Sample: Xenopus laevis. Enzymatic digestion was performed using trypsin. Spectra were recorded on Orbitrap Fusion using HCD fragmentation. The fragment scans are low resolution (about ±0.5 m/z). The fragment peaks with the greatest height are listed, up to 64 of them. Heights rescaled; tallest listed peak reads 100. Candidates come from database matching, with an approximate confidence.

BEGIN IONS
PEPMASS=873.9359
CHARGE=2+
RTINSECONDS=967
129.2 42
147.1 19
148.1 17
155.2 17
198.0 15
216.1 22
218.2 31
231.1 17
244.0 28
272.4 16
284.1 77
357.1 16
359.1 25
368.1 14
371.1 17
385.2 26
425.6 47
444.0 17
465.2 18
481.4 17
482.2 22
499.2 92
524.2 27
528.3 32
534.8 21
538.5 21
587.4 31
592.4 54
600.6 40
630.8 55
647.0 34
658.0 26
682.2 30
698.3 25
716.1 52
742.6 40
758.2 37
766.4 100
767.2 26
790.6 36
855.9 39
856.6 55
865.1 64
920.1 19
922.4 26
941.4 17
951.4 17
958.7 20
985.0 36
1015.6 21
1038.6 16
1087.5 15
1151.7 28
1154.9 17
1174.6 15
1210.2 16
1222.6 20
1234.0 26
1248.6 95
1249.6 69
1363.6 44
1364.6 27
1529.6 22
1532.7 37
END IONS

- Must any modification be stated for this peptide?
  Nope.

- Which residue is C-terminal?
  The residue is lysine (K).

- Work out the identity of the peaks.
  y1 (147.1) | y2 (218.2) | y8 (922.4) | y10 (1151.7) | y11 (1248.6) | y12 (1363.6) | y12++ (682.2) | y14++ (766.4) | b2 (216.1) | b5 (499.2) | b10 (1087.5) | b13++ (716.1) | b14 (1529.6) | b2-H2O (198.0) | b5-H2O (481.4) | b5-NH3 (482.2) | p-H2O++ (865.1) | y11 13C (1249.6) | y12 13C (1364.6)

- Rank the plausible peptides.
  KSPADPTQDFNTQVAK (confident, 99%)

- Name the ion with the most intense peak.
  The peak at m/z 766.4 belongs to y14++, i.e. the last 14 residues (PADPTQDFNTQVAK), charge 2+.

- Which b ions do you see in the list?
  b2, b5, b10, b13 and b14.